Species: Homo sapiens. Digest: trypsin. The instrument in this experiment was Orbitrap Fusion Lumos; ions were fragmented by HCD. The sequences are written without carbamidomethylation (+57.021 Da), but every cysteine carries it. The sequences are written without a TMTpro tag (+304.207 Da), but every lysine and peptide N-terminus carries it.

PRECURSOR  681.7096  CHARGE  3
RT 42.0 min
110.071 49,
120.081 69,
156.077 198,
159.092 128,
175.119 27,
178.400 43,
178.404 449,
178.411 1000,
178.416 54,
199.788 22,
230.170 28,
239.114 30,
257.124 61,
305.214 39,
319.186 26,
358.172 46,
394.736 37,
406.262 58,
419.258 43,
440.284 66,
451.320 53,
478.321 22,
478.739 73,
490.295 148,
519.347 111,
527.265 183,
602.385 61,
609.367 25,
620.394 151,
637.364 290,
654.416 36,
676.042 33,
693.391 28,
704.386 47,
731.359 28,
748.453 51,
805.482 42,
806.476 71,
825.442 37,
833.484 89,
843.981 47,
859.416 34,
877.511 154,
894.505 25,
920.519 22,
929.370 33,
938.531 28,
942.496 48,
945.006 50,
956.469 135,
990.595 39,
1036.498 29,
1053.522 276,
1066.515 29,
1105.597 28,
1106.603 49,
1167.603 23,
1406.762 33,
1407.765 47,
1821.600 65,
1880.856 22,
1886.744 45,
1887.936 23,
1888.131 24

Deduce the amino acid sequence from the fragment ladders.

In neutral form, the 3+ precursor at m/z 681.7096 has a mass of 2042.107 Da.

Reading the y ions from the C-terminus, with water plus a proton (19.018) as the start:
y1 175.119: +156.101 = R
y(n) 731.359: +556.240 = unidentified residues
y(n) 859.416: +128.057 = Q
y(n) 956.469: +97.053 = P
y(n) 1053.522: +97.053 = P
Beyond the last y ion, up to the whole peptide (MH+): 989.59 = unidentified residues

b ladder (N-terminus first), start = proton (1.007):
b1 406.262: +405.255 = T with the terminal +304.21
b2 519.347: +113.085 = L/I
b3 620.394: +101.047 = T
b4 806.476: +186.082 = W
b5 877.511: +71.035 = A
b6 990.595: +113.084 = L/I

Partial sequence: TLTWALPPQ[gap 556.240]R. L = Leu or Ile.

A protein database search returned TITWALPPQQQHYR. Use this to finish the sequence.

The gap of 556.240 is QQHY, calculated 556.239.
The peptide's calculated mass is 2042.102 Da.

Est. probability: 0.99
Annotated peaks: 110.071 is Imm-H, 159.092 is Imm-W, 175.119 is y1, 305.214 is intact tag, 406.262 is b1, 478.739 is y7^2, 519.347 is b2, 527.265 is y8^2, 602.385 is b3-18, 620.394 is b3, 731.359 is y5, 806.476 is b4, 859.416 is y6, 877.511 is b5, 956.469 is y7, 990.595 is b6, 1036.498 is y8-17, 1053.522 is y8